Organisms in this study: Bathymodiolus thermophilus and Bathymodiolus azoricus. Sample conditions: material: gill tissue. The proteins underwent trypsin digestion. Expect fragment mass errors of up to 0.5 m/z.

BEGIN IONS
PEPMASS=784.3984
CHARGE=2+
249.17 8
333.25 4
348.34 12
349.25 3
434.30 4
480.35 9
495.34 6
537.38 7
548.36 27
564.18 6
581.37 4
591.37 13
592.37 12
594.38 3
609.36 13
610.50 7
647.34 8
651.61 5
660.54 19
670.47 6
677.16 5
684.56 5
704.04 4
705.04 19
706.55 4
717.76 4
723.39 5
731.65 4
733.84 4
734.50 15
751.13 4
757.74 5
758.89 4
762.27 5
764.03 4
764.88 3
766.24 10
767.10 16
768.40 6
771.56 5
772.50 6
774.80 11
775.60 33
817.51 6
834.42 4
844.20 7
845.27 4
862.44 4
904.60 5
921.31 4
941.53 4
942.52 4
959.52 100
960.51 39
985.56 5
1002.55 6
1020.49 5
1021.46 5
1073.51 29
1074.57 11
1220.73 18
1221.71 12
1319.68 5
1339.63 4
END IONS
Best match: TFVFNPQSVNTGTR [secure]
Modified residues: none
Chemical formula: C69H106N20O22
Matched intensity: 68%
Bond coverage: 10 of 13
Measured neutral mass: 1566.782 Da
Assigned peaks:
y3: 333.25
y4: 434.30
y5: 548.36
y6: 647.34
y7: 734.50
y8: 862.44
y9: 959.52
y9²⁺: 480.35
y10: 1073.51
y10²⁺: 537.38
y11: 1220.73
y12: 1319.68
y12²⁺: 660.54
b2: 249.17
b3: 348.34
b4: 495.34
b5: 609.36
b6: 706.55
b7: 834.42
b8: 921.31
b9: 1020.49
y9-H2O: 941.53
b5-H2O: 591.37
b7-NH3: 817.51
b8-NH3: 904.60
b9-H2O: 1002.55
a5: 581.37
p-H2O²⁺: 775.60
y9 isotope: 960.51
y10 isotope: 1074.57
y11 isotope: 1221.71